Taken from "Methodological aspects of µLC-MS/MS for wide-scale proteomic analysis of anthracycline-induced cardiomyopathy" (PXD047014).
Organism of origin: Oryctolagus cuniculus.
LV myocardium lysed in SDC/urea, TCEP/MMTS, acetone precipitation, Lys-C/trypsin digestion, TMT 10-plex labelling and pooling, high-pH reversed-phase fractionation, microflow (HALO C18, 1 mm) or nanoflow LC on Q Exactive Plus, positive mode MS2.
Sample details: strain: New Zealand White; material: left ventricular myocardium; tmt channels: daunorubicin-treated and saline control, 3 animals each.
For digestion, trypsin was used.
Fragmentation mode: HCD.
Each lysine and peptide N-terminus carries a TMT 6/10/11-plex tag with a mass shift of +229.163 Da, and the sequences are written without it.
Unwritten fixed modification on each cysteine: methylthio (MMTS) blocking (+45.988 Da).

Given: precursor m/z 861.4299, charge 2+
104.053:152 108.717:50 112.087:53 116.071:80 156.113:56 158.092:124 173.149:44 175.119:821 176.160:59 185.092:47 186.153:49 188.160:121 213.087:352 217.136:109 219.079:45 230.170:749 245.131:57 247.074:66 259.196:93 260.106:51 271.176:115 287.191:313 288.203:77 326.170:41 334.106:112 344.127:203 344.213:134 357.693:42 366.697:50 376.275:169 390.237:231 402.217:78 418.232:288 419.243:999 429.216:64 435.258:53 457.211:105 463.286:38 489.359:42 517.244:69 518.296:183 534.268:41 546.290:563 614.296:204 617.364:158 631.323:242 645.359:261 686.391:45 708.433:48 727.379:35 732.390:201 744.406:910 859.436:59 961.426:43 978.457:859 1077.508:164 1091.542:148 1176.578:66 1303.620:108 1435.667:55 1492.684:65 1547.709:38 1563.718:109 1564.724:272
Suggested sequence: GMQVSMDIPDMLR
Probability: 0.99
Modifications: only the fixed ones; Theoretical neutral mass: 1720.8513 Da; Mass error: -3.5 ppm; Share of listed intensity explained: 86%; Bond coverage: 12 of 12; Protein: Nebulette (NEBL, A0A5F9D632); Species: Oryctolagus cuniculus; Precursor neutral mass: 1720.845 Da
Labelled peaks:
| m/z | ion |
|---|---|
| 104.053 | Imm-M |
| 112.087 | Imm-R-17 |
| 158.092 | y1-17 |
| 175.119 | y1 |
| 185.092 | int PD-28 |
| 213.087 | int PD |
| 217.136 | int ML-28 |
| 219.079 | int SM |
| 230.170 | intact tag |
| 245.131 | int ML |
| 247.074 | int MD |
| 259.196 | a1 |
| 260.106 | int MQ |
| 271.176 | y2-17 |
| 287.191 | b1 |
| 288.203 | y2 |
| 326.170 | int DIP |
| 334.106 | int SMD |
| 344.127 | int PDM |
| 390.237 | a2 |
| 402.217 | y3-17 |
| 418.232 | b2 |
| 419.243 | y3 |
| 457.211 | int MDIP |
| 517.244 | y4-17 |
| 518.296 | a3 |
| 534.268 | y4 |
| 546.290 | b3 |
| 614.296 | y5-17 |
| 617.364 | a4 |
| 631.323 | y5 |
| 645.359 | b4 |
| 727.379 | y6-17 |
| 732.390 | b5 |
| 744.406 | y6 |
| 859.436 | y7 |
| 961.426 | b7-17 |
| 978.457 | b7 |
| 1077.508 | y9 |
| 1091.542 | b8 |
| 1176.578 | y10 |
| 1303.620 | b10 |
| 1435.667 | y12 |